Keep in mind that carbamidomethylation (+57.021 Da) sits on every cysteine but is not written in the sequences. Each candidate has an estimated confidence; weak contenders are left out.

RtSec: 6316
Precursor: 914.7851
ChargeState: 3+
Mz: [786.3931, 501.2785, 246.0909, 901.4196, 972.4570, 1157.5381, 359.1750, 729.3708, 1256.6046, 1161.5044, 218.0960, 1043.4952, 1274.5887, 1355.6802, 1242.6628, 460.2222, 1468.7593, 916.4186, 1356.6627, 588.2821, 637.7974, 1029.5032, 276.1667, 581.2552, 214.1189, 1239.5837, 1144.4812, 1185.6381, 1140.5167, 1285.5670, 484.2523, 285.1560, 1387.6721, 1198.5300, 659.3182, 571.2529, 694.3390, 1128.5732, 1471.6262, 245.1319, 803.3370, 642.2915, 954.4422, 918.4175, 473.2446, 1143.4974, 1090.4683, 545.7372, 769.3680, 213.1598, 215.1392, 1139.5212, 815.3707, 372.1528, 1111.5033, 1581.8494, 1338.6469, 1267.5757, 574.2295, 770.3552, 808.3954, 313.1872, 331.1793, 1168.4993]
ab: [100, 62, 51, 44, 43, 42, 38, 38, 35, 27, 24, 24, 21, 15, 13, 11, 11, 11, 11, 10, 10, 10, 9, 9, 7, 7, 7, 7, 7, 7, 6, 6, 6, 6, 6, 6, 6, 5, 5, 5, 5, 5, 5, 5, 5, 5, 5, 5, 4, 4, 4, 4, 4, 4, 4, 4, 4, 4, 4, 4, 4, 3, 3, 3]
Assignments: 276.1667 -> y2 +TR; 501.2785 -> y4 +PQ; 729.3708 -> y6 +PM; 786.3931 -> y7 +G; 901.4196 -> y8 +D; 972.4570 -> y9 +A; 1043.4952 -> y10 +A; 1157.5381 -> y11 +N; 1256.6046 -> y12 +V; 1355.6802 -> y13 +V; 1468.7593 -> y14 +L; 1581.8494 -> y15 +I; 246.0909 -> b2 +NM; 359.1750 -> b3 +I; 460.2222 -> b4 +T; 588.2821 -> b6 +GA; 659.3182 -> b7 +A; 918.4175 -> b9 +QM; 1090.4683 -> b11 +DG; 1161.5044 -> b12 +A; 1274.5887 -> b13 +I; 1387.6721 -> b14 +L; 484.2523 -> y4-NH3; 954.4422 -> y9-H2O; 1139.5212 -> y11-H2O; 1140.5167 -> y11-NH3; 1239.5837 -> y12-NH3; 1338.6469 -> y13-NH3; 571.2529 -> b6-NH3; 642.2915 -> b7-NH3; 769.3680 -> b8-H2O; 770.3552 -> b8-NH3; 1143.4974 -> b12-H2O; 1144.4812 -> b12-NH3; 218.0960 -> a2; 331.1793 -> a3; 213.1598 -> int. LV; 214.1189 -> int. VN; 215.1392 -> int. IT; 245.1319 -> int. MI; 285.1560 -> int. VNA; 313.1872 -> int. VVN; 372.1528 -> int. NAAD
Proposed sequence: NMITGAAQMDGAILVVNAADGPMPQTR (very high)
PTMs: none
Formula: C114H192N34O38S3
Theoretical neutral mass: 2741.3299 Da
Error: +1.3 ppm
Intensity explained: 84%
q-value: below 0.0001
Organism: Paracoccus denitrificans
Order taken from the database: N1-M2, G5-A6, Q8-M9, D10-G11, P22-M23, P24-Q25, T26-R27

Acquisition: The biological source of the sample is Paracoccus denitrificans PD1222. Experimental condition: strain: PD1222; material: cells; time: mid-exponential phase; extract: SDS lysate, tryptic peptides (SP3). The proteins had been digested by trypsin. The measurements were made on Q Exactive.